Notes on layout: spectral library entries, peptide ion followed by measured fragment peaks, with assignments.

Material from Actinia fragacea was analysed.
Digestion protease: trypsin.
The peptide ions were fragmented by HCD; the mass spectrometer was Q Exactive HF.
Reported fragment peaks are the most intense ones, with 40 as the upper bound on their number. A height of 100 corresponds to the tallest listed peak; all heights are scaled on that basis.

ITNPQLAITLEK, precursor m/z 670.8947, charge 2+
101.071 8 imm(Q)
129.103 26 y1-H2O
136.076 9
142.123 8
147.113 17 y1
187.144 28 a2
197.129 28 b2-H2O
198.088 6 internal-TN-H2O
200.140 18
215.139 28 b2
216.098 9 internal-TN
226.119 25 internal-PQ
228.135 9
258.145 7 y2-H2O
276.155 7 y2
311.172 25 b3-H2O
329.183 7 b3
339.203 14 internal-PQL
340.163 7 internal-NPQ
389.239 7 y3
410.240 13 internal-PQLA
490.287 31 y4
498.292 9 y9-NH3²⁺
506.805 69 y9²⁺
523.323 10 internal-PQLAI
546.800 17
585.333 12
603.371 17 y5
606.362 7
624.371 8 internal-PQLAIT
657.356 7
674.408 40 y6
755.348 8
787.491 41 y7
898.523 8 y8-NH3
915.551 16 y8
1012.602 100 y9
1126.645 22 y10
1227.693 9 y11
1238.662 10
Certainty: 0.99

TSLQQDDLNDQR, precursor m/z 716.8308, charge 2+
101.071 15 imm(Q)
129.102 7
136.075 6
161.091 6 a2
175.118 12 y1
187.143 14
189.086 15 b2
215.138 13
240.097 9
242.149 19 internal-LQ
254.148 9
257.124 6 internal-QQ
271.139 6
284.159 21 b3-H2O
303.176 43 y2
319.196 6
353.180 6
371.190 21
390.208 9
443.738 12
470.148 6
511.248 6
529.258 6
532.245 16 y4
557.247 15 y9-H2O²⁺
560.313 11
645.329 20 y5
661.358 11
760.355 19 y6
875.380 35 y7
886.469 100
985.421 6 y8-H2O
986.417 16 y8-NH3
987.516 12
1003.438 45 y8
1074.548 18
1114.471 22 y9-NH3
1131.498 29 y9
1161.574 7
1218.600 22
Certainty: 0.90